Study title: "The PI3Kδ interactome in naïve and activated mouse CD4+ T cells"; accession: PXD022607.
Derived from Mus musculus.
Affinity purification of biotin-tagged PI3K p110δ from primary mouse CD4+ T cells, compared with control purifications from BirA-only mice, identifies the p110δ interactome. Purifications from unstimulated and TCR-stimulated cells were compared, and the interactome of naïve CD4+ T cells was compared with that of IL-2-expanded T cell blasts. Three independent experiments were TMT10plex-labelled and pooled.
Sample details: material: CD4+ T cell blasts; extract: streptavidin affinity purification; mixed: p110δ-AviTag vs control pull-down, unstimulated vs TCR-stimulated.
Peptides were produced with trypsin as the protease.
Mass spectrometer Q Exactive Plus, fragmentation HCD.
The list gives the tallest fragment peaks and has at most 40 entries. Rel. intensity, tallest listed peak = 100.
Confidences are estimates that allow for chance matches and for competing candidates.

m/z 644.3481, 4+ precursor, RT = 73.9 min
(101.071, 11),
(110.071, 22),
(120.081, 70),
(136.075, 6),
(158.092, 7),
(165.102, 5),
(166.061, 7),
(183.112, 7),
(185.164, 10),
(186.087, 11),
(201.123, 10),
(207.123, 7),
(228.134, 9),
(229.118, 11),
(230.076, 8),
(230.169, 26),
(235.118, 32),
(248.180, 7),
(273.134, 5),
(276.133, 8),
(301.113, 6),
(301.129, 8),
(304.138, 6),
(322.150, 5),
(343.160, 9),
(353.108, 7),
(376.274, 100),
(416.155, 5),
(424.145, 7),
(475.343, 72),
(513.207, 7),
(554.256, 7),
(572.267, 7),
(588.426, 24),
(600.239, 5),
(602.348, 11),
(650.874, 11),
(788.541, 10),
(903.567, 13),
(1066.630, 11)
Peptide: LDNASAFQGAVISPHYDSLLVK(tmt) - 99%
Mods: a TMT 6/10/11-plex tag on K22; Chemical formula: C114[13C]4H185N28[15N]O35; Precursor mass error: -2.3 ppm; Intensity explained: 92%; Bond coverage: 11 of 21; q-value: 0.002; Measured neutral mass: 2573.363 Da; Residues the ladder does not order: L1-D2, A4-A6, F7-S13, S18-L19
Marked peaks: 101.071 -> Q immonium, 110.071 -> H immonium, 120.081 -> F immonium, 136.075 -> Y immonium, 158.092 -> internal NA-CO, 186.087 -> internal NA, 201.123 -> a2, 207.123 -> internal PH-CO, 228.134 -> internal GAV, 229.118 -> b2, 230.076 -> internal DN, 230.169 -> intact tag, 235.118 -> internal PH, 273.134 -> internal HY-CO, 276.133 -> internal FQ, 301.113 -> internal DNA, 301.129 -> internal HY, 304.138 -> internal SPH-H2O, 322.150 -> internal SPH, 343.160 -> b3, 376.274 -> y1, 416.155 -> internal HYD, 475.343 -> y2, 513.207 -> internal PHYD, 554.256 -> b6-H2O, 572.267 -> b6, 588.426 -> y3, 600.239 -> internal PHYDS, 602.348 -> y8^2, 650.874 -> y9^2, 788.541 -> y5, 903.567 -> y6, 1066.630 -> y7